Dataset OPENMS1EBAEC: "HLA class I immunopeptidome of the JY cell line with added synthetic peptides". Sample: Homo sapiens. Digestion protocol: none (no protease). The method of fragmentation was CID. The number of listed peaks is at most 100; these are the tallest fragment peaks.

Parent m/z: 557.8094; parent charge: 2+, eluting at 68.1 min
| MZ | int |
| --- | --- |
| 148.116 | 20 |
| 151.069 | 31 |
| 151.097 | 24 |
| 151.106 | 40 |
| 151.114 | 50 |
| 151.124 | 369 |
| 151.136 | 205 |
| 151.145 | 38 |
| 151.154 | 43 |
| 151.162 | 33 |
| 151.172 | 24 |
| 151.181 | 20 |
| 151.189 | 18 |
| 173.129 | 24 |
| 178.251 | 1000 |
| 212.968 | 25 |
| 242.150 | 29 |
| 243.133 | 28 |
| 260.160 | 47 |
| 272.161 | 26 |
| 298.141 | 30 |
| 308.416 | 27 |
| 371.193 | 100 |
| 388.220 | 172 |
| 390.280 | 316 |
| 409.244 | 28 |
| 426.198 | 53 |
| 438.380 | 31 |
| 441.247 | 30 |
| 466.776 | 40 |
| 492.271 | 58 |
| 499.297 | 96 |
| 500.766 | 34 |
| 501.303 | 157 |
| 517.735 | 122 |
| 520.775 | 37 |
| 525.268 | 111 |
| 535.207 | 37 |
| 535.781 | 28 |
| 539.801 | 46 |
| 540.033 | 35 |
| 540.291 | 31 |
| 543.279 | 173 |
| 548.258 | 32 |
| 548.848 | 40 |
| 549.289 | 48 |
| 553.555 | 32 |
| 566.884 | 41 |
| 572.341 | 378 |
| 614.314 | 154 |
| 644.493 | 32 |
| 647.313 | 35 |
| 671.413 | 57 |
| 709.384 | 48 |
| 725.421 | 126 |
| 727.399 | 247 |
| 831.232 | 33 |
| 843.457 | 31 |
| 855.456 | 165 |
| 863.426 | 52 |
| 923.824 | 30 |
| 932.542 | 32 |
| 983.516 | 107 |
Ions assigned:
mz,ion
173.129,a2
242.150,y2-H2O
243.133,y2-NH3
260.160,y2
272.161,b3
371.193,y3-NH3
388.220,y3
426.198,b5-H2O
441.247,internal-ALQQ
501.303,y4
525.268,b6-H2O
543.279,b6
572.341,y5
614.314,b7
671.413,y6
709.384,b8-H2O
727.399,b8
843.457,y8
855.456,b9
983.516,b10
Likeliest peptide: SLAGDVALQQL, probability 99%
Mods: none; Molecular formula: C48H83N13O17; Cleavages seen: 7 of 10; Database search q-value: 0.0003; Source protein: Condensin complex subunit 1 (NCAPD2, Q15021); Organism: Homo sapiens; Precursor neutral mass: 1113.604 Da; Stretches of unproven order: S1-A3, G4-D5